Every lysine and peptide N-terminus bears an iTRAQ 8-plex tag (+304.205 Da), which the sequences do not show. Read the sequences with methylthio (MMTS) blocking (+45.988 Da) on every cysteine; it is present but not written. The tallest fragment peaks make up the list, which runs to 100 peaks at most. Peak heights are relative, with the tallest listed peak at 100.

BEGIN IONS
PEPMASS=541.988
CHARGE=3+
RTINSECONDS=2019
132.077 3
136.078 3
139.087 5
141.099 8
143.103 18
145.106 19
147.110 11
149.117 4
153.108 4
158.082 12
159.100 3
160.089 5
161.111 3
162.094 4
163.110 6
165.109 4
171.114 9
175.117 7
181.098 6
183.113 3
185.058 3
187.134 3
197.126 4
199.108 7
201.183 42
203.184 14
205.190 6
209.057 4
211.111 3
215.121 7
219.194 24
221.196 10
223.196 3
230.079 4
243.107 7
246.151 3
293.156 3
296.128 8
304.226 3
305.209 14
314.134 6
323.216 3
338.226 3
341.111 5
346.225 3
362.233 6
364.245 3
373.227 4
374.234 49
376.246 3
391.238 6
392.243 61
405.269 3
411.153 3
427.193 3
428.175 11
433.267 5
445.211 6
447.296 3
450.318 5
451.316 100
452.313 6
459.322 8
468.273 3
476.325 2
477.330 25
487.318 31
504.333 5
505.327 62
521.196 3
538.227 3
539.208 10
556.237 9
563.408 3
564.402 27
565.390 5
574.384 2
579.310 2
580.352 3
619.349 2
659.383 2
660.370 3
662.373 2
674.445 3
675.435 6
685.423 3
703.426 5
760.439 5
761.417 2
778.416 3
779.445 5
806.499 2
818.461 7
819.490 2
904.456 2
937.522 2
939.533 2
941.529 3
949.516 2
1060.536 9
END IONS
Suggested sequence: SIPTDNQIK
Estimated probability: 99%
Formula: C57[13C]14H122N18[15N]2O22
Monoisotopic mass: 1622.9453 Da
Intensity explained: 42%
Bonds covered: 6 of 8
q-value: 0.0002
Measured neutral mass: 1622.942 Da
Stretches of unproven order: P3-T4, N6-Q7
Fragment matches:
y1	451.316
b2	505.327
b1	392.243
b2-H2O	487.318
y2	564.402
a2	477.330
whole tag	305.209
internal-PTDN	428.175
internal-PTDNQ	556.237
internal-PTD	314.134
y3-NH3	675.435
b4	703.426
a1	364.245
y3-H2O	674.445
y4	806.499
a3	574.384

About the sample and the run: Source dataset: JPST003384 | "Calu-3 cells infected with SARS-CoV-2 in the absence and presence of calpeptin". The sample was taken from Homo sapiens. Experimental condition: strain: Calu-3; material: cells. The digestion used trypsin. Measurements were performed with TripleTOF 5600 as the instrument.